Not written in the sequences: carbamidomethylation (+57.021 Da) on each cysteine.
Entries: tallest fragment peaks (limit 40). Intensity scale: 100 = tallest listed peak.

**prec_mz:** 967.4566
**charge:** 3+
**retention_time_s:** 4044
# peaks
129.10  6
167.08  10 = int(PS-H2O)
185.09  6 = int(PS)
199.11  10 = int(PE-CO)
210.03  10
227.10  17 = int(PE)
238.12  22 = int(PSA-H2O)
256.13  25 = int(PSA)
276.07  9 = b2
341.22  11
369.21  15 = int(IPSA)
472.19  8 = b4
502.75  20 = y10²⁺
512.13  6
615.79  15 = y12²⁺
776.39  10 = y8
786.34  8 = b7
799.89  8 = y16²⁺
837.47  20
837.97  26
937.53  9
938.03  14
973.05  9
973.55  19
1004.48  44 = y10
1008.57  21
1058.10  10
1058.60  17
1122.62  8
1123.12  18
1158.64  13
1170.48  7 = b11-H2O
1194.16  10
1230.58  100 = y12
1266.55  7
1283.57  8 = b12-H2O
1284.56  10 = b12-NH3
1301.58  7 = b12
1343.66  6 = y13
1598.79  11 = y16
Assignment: DCPVSNINNSSIPSALPEPMTASEAAAR as its M+1 isotope, 90%
Modifications: only the fixed ones | Molecular formula: C119H195N35O45S2 | Monoisotopic mass: 2898.3488 Da | Explained intensity: 62% | Backbone bonds with an ion: 8 of 27 | Species: Homo sapiens

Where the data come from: organism=Homo sapiens. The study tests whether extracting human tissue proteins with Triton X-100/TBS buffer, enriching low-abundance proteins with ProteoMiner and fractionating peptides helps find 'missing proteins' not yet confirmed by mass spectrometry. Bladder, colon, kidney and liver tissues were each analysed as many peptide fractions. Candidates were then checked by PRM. Recorded for this sample: material: kidney tissue; method: LC-MS/MS, Q Exactive HF. Proteins were proteolysed with trypsin. MS/MS fragmentation: HCD.